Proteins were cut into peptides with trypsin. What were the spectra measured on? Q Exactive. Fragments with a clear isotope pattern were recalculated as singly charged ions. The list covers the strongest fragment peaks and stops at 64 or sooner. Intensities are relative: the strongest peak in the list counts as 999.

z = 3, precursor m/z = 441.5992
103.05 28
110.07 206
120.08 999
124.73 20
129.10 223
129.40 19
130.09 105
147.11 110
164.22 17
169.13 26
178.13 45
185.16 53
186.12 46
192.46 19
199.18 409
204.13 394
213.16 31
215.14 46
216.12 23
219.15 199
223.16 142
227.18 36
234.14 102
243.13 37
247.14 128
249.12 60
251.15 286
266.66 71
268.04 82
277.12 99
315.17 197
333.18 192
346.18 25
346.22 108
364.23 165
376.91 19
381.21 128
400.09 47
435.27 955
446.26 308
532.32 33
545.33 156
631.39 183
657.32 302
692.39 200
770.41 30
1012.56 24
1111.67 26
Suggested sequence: HLIAPVFVIEGK (confident, 99%)
Modified residues: none; Elemental formula: C64H103N15O15; Calculated monoisotopic mass: 1321.7758 Da; Mass error: -0.0 ppm; Observed mass: 1321.776 Da; Residues whose order the peaks leave open: H1-L2
Peak labels: 120.08 -> F immonium | 435.27 -> b4+ | 199.18 -> int LI-CO | 204.13 -> y2+ | 446.26 -> y4+ | 251.15 -> b2+ | 129.10 -> y1-H2O+ | 110.07 -> H immonium | 692.39 -> y6+ | 219.15 -> int VF-CO | 315.17 -> y3-H2O+ | 333.18 -> y3+ | 631.39 -> b6+ | 364.23 -> b3+ | 545.33 -> y5+ | 223.16 -> a2+ | 247.14 -> int VF | 147.11 -> y1+ | 346.22 -> b3-H2O+ | 130.09 -> y1-NH3+ | 266.66 -> b5++ | 185.16 -> int VI-CO | 215.14 -> int IE-CO | 186.12 -> y2-H2O+ | 243.13 -> int IE | 227.18 -> int LI | 532.32 -> b5+ | 213.16 -> int VI